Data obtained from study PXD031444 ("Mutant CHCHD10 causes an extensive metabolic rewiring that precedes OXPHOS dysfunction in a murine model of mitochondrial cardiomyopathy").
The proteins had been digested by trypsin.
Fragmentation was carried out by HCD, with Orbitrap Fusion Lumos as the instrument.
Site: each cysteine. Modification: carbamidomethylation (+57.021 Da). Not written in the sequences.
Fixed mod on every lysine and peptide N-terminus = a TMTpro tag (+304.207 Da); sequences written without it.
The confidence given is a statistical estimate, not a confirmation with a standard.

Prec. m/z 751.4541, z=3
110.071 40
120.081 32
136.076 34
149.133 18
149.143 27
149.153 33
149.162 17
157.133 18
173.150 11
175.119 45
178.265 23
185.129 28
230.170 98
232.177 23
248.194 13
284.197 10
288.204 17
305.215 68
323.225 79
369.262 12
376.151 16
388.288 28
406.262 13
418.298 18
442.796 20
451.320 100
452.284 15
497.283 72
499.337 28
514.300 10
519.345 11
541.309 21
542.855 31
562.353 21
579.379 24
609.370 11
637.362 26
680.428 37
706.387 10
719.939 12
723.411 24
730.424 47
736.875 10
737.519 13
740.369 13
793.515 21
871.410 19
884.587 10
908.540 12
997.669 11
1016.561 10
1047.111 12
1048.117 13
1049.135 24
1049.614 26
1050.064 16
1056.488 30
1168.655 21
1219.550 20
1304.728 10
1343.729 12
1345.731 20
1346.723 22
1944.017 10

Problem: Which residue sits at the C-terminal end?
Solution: Residue: lysine (K).

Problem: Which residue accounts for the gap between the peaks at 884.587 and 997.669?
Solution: With a residue mass of 113.084, leucine or isoleucine (L/I) matches the gap of 113.082.

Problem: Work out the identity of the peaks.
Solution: 120.081 [Imm-F], 136.076 [Imm-Y], 305.215 [tag ion], 369.262 [b1++], 376.151 [PYD internal], 442.796 [b2++], 451.320 [y1+], 499.337 [b3++], 542.855 [b4++], 562.353 [y2-NH3+], 579.379 [y2+], 680.428 [y3+], 730.424 [b7++], 737.519 [b1+], 793.515 [y4+], 884.587 [b2+], 908.540 [y5+], 997.669 [b3+], 1168.655 [y7+]

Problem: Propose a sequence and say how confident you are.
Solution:
  KFLSPYDLTQK	99%

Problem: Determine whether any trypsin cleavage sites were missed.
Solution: Yes; the enzyme missed 1, after K1.

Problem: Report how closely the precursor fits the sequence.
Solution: The computed m/z is 751.4539; the error is therefore +0.3 ppm.

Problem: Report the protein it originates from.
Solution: Large ribosomal subunit protein uL16m (Mrpl16, Q99N93), residues 228 to 238.

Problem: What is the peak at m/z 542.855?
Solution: m/z 542.855 is labelled b4++, which refers to the first 4 residues (KFLS), charge 2+.